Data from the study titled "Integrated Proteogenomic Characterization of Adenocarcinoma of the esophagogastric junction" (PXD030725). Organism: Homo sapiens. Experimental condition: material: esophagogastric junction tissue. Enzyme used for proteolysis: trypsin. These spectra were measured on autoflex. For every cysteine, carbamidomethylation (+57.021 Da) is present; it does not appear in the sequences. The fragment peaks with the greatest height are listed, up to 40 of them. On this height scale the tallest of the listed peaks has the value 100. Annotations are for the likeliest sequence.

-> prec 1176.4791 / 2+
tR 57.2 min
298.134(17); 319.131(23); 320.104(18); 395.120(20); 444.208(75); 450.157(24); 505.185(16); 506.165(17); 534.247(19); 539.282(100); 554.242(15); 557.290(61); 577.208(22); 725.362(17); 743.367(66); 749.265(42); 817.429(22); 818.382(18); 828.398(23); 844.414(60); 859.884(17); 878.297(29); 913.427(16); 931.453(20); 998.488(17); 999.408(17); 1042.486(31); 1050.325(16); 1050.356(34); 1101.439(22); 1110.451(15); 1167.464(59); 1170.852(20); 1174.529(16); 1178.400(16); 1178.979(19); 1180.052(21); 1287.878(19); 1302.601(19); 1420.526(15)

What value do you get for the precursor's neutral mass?
2350.944 Da, i.e. (m/z − 1.00728) × 2.

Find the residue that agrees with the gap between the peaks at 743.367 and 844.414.
The separation is 101.047, consistent with threonine (T) at residue mass 101.048.

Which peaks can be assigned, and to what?
y3 320.10; y5 506.17; y6 577.21; y8 749.27; y9 878.30; y11 1050.36; y12 1178.40; b4 444.21; b5 557.29; b6 743.37; b7 844.41; b8 931.45; b10 1174.53; b11 1302.60; b5-H2O 539.28; b6-H2O 725.36; b8-H2O 913.43; b9-H2O 1042.49; p-H2O²⁺ 1167.46

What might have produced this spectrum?
DNLTLWTSENQGDEGDAGEGEN(+0.98)
Certainty: very high